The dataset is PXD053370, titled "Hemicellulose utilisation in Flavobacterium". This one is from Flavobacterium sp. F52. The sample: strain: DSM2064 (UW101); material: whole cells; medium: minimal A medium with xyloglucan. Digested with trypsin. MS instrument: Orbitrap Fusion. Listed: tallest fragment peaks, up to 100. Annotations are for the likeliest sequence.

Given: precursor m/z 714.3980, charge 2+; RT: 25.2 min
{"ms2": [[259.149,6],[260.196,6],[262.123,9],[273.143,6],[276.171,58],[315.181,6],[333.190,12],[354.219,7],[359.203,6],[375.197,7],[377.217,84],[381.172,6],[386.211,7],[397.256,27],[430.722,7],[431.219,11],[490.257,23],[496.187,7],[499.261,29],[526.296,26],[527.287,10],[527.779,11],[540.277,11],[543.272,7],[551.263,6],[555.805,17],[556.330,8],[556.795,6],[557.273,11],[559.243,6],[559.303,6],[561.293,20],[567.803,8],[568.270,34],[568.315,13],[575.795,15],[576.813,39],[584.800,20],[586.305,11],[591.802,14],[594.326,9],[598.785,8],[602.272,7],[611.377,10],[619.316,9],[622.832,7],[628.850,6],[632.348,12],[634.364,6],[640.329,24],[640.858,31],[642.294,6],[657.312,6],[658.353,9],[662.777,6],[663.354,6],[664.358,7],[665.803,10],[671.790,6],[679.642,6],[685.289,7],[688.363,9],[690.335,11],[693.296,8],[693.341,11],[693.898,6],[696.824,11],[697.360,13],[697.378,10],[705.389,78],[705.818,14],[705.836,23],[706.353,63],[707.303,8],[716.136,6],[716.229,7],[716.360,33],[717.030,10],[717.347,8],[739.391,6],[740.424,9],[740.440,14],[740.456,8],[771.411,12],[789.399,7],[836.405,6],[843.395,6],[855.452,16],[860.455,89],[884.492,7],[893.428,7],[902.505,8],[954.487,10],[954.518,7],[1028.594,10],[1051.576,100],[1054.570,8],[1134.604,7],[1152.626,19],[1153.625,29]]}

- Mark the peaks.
  1051.58 (y9), 377.22 (b3), 705.39 (parent-H2O²⁺), 276.17 (b2), 576.81 (y10²⁺), 640.86 (y11²⁺), 397.26 (y3), 526.30 (y9²⁺), 584.80 (b10²⁺), 1152.63 (y10), 855.45 (y7), 575.80 (b10-H2O²⁺), 632.35 (b11-H2O²⁺), 611.38 (y5), 740.42 (y6), 688.36 (b6), 567.80 (y10-H2O²⁺), 1134.60 (y10-H2O), 954.52 (y8), 359.20 (b3-H2O), 260.20 (y2)

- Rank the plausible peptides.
  1. FKTPVDETLHLK | 99%

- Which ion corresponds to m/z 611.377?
  m/z 611.377 is assigned as y5, that is, the last 5 residues (TLHLK), charge 1+.

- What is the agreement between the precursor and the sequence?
  Compared with the calculated m/z (714.3983), the error amounts to -0.4 ppm.